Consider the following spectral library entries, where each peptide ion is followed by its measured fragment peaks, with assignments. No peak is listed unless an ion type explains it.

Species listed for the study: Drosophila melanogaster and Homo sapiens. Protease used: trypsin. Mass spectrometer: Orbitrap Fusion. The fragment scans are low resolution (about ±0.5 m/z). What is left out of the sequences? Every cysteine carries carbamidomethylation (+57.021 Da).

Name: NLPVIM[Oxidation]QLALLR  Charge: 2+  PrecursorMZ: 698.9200
(175.1 56)[y1] (200.1 342)[a2] (228.1 86)[b2] (288.2 40)[y2] (325.2 43)[b3]
(401.3 37)[y3] (424.2 21)[b4] (472.3 75)[y4] (473.2 15)[y4 isotope] (487.3 63)[y8++]
(585.4 999)[y5 or y10++] (713.4 91)[y6] (714.3 41)[y6 isotope] (860.4 123)[y7] (861.5 38)[y7 isotope]
(973.5 167)[y8] (974.4 60)[y8 isotope] (1169.6 193)[y10] (1170.6 105)[y10 isotope]
Confidence: 99%

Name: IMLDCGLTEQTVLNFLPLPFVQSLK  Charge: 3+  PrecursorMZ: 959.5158
(120.1 95)[imm(F)] (217.2 177)[a2] (245.1 182)[b2] (347.2 36)[y3] (358.2 42)[b3]
(409.8 94)[y7++] (475.2 56)[y4] (571.4 45)[y10++] (574.2 39)[y5] (631.8 105)[b11++]
(672.4 231)[b12-H2O++] (690.2 67)[b6] (775.3 32)[a7] (803.2 79)[b7] (804.2 39)[b7 isotope]
(818.3 394)[y7] (819.4 147)[y7 isotope] (859.4 43)[b15-H2O++] (868.3 80)[b15++] (931.5 41)[y8]
(1028.5 999)[y9] (1029.5 579)[y9 isotope] (1141.6 126)[y10] (1142.5 91)[y10 isotope] (1161.5 33)[b10]
(1244.4 49)[b11-H2O]
Confidence: 99%

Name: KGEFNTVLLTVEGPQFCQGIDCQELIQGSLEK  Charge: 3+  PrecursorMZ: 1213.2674
(147.0 140)[y1] (389.1 327)[y3] (516.0 183)[y5-NH3] (533.1 661)[y5] (534.2 201)[y5 isotope]
(559.1 166)[b5-NH3] (661.2 999)[y6] (662.0 166)[y6 isotope] (677.1 156)[b6] (758.2 230)[b7-H2O]
(774.2 411)[y7] (776.2 264)[b7] (887.2 189)[y8] (889.4 809)[b8] (974.4 166)[a9]
(1002.5 519)[b9] (1003.3 140)[b9 isotope] (1016.4 186)[y9] (1103.3 413)[b10] (1104.3 196)[b10 isotope]
(1125.9 153)[y19++] (1144.5 258)[y10] (1202.4 542)[b11] (1419.4 204)[y12]
Confidence: 99%

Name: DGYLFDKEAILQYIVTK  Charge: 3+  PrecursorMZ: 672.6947
(120.1 471)[imm(F)] (129.1 300)[y1-H2O] (136.1 999)[imm(Y)] (147.1 274)[y1] (230.1 174)[y2-H2O]
(248.1 210)[y2] (336.0 273)[b3] (347.2 257)[y3] (460.3 174)[y4] (520.2 131)[b9++]
(623.3 335)[y5] (624.3 133)[y5 isotope] (734.3 149)[y6-NH3] (751.3 372)[y6] (752.3 176)[y6 isotope]
(784.6 165)[y13++] (841.3 153)[y14++] (864.4 380)[y7] (1039.4 269)[b9] (1040.3 186)[b9 isotope]
(1152.5 167)[b10]
Confidence: 99%